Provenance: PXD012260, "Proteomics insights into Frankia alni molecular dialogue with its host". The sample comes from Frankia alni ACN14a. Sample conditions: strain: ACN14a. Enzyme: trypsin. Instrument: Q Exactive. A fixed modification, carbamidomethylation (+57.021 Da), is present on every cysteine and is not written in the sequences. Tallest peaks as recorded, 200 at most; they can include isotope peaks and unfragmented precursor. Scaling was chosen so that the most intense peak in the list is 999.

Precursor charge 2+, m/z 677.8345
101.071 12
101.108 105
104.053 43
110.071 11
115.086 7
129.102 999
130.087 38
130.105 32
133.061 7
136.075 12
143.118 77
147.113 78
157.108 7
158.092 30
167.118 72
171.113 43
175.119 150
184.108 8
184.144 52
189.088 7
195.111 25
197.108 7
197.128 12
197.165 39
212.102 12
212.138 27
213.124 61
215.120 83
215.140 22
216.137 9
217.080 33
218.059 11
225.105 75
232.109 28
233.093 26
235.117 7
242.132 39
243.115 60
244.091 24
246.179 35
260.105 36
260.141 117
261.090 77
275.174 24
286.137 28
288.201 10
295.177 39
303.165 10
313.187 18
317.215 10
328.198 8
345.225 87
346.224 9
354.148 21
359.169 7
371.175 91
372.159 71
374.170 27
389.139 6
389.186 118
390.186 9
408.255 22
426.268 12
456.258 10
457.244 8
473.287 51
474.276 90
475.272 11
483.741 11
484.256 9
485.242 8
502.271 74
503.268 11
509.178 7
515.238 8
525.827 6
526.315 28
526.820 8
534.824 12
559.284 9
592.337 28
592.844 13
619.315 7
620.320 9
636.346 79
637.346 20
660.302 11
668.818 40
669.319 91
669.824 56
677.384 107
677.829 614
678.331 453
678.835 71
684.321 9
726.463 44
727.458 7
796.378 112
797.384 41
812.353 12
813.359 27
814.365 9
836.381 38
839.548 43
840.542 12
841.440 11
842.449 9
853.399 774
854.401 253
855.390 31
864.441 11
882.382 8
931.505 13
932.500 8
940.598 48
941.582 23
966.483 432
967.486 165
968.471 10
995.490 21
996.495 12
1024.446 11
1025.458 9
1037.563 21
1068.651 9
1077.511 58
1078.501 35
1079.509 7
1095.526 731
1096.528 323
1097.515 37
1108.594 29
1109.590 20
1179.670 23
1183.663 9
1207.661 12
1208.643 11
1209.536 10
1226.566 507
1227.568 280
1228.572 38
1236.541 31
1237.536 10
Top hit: KMEIGCYQGLR [confident]
PTMs: only the fixed ones
Formula: C57H95N17O17S2
Monoisotopic mass: 1353.6533 Da
Error: +0.8 ppm
Bond coverage: 10 of 10
Source protein: Small ribosomal subunit protein uS13 (rpsM, Q0RRP6)
Location: 81-91
Observed mass: 1353.654 Da
Order taken from the database: none
Assignments: 101.071 Q immonium, 101.108 a1+, 104.053 M immonium, 136.075 Y immonium, 143.118 internal IG-CO, 157.108 y1-H2O+, 158.092 y1-NH3+, 171.113 internal IG, 175.119 y1+, 218.059 internal GC, 242.132 b2-H2O+, 243.115 b2-NH3+, 260.141 b2+, 261.090 internal ME, 288.201 y2+, 328.198 y3-NH3+, 345.225 y3+, 371.175 b3-H2O+, 372.159 b3-NH3+, 389.186 b3+, 390.186 b3+ isotope, 456.258 y4-NH3+, 473.287 y4+, 474.276 a4+, 483.741 y8++, 484.256 b4-H2O+, 485.242 b4-NH3+, 502.271 b4+, 509.178 internal GCYQ, 619.315 y5-NH3+, 636.346 y5+, 637.346 y5+ isotope, 669.319 precursor-NH3++, 669.824 precursor-NH3++ isotope, 796.378 y6+, 797.384 y6+ isotope, 853.399 y7+, 854.401 y7+ isotope, 882.382 b7+, 966.483 y8+, 967.486 y8+ isotope, 1077.511 y9-H2O+, 1078.501 y9-NH3+, 1079.509 y9-NH3+ isotope, 1095.526 y9+, 1096.528 y9+ isotope, 1209.536 y10-NH3+, 1226.566 y10+, 1227.568 y10+ isotope, 1228.572 y10+ 2nd isotope